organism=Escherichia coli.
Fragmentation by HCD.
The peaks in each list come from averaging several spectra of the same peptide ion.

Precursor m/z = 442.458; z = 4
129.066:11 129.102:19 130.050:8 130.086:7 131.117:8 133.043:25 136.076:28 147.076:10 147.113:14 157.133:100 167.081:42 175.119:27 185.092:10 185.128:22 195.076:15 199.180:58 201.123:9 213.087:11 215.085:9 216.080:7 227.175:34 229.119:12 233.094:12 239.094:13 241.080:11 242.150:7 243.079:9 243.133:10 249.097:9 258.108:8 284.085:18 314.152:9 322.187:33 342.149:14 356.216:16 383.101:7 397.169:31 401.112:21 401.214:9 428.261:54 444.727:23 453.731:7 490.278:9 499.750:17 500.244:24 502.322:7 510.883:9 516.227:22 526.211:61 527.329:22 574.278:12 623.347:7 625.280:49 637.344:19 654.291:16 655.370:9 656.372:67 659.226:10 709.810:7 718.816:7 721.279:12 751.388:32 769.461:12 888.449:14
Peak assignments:
  175.12 y1 +R
  322.19 y2 +F
  453.73 y7 2+
  185.13 b2 +AL
  490.28 y4-H2O
  637.34 y5-H2O
  751.39 y6-H2O
  888.45 y7-H2O
  444.73 y7-H2O 2+
  574.28 y9-H2O 2+
  654.29 y10-H2O 2+
  718.82 y11-H2O 2+
  157.13 a2
  397.17 int MQH
  133.04 imm C(cam)
Peptide: ALQEC(+57.02)MQHNFSVFR
Assignment confidence: 90%
Also possible: none
Formula: C76H115N23O22S2; Monoisotopic mass: 1765.8028 Da; Protein: Succinate dehydrogenase flavoprotein subunit (sdhA, P0AC41)